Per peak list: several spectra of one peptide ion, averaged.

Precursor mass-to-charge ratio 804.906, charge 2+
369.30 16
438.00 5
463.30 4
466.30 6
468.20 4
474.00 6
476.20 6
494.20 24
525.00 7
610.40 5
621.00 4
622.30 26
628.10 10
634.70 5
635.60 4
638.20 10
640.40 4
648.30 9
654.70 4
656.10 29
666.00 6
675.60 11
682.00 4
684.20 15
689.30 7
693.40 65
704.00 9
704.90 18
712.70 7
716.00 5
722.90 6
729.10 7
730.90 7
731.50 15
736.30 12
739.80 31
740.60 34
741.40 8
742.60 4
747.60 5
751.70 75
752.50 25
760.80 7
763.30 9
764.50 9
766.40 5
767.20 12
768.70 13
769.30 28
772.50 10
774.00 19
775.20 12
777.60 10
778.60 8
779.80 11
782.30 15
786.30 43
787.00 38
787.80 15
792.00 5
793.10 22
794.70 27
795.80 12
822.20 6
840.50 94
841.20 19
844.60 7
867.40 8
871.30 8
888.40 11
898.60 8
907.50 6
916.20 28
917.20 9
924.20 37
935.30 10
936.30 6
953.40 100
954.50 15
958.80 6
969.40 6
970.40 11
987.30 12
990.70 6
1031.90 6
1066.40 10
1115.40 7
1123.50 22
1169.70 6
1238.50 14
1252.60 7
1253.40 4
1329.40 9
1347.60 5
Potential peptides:
#1 AIGDEGILFAQTMSR - confident
Elemental formula: C69H113N19O23S; Calculated monoisotopic mass: 1607.7977 Da; Matched intensity: 38%; Cleavages seen: 10 of 14; Protein: Fructose-6-phosphate aldolase 2 (fsaB, P32669); Location: 49-63; Protein's organism: Escherichia coli; Order not fixed by the main ion series: A1-G3, T12-M13, S14-R15
Annotation:
476.20  y4-H2O
494.20  y4
622.30  y5
638.20  b7-H2O
656.10  b7
684.20  y12++
693.40  y6
769.30  b8
840.50  y7
916.20  b9
917.20  b9 isotope
935.30  y8-H2O
953.40  y8
954.50  y8 isotope
969.40  b10-H2O
987.30  b10
1066.40  y9
1115.40  b11
1123.50  y10
1252.60  y11
1253.40  y11 isotope
1347.60  b13

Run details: In terms of species, the sample is from Escherichia coli. Spectra were acquired by CID fragmentation. Expect fragment mass errors of up to 0.5 m/z.